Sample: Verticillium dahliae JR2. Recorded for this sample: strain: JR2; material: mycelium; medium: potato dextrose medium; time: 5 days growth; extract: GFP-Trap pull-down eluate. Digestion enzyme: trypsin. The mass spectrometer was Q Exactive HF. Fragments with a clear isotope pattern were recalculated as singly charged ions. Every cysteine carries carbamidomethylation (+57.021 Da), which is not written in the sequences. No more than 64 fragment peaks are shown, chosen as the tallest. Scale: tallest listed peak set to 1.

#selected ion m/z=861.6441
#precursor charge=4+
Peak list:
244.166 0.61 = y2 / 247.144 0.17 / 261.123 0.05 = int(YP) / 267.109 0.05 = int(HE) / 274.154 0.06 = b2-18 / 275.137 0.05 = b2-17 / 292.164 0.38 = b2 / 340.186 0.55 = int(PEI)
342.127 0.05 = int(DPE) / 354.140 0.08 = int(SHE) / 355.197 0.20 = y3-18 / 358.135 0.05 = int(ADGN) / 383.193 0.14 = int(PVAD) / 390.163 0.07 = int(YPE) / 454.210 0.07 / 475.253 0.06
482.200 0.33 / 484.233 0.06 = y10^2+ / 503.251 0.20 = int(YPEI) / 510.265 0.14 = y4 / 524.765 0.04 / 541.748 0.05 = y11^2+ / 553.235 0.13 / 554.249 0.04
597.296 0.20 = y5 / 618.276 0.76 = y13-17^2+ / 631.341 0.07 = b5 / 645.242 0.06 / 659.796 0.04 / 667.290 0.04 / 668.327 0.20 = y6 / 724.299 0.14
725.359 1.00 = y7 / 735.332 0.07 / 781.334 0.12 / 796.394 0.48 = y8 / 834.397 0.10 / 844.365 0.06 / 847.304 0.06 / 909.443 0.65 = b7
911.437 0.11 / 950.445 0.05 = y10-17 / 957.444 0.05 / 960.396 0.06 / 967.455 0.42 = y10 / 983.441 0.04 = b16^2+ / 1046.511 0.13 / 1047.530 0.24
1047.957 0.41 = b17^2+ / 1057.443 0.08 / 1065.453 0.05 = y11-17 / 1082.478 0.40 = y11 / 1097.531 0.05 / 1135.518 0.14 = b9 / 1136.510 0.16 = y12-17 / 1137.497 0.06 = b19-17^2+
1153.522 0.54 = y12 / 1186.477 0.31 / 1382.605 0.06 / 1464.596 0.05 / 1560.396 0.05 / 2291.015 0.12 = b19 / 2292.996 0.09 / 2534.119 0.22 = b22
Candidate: KYPEIYDPELSDDREDEPVADGNAGASHEPK, 99%
PTMs: none; Formula: C147H219N39O57; Precursor mass error: +1.0 ppm; Explained intensity: 76%; Source protein: Mitochondrial intermembrane space import and assembly protein 40 (BJF96_g5600, A0A2J8CX10); Location: 202-232; Protein's organism: Verticillium dahliae; Precursor neutral mass: 3442.547 Da; Order not fixed by the main ion series: K1-Y2, P3-I5, Y6-D7, P8-E9, L10-D16, P18-V19, H28-E29, P30-K31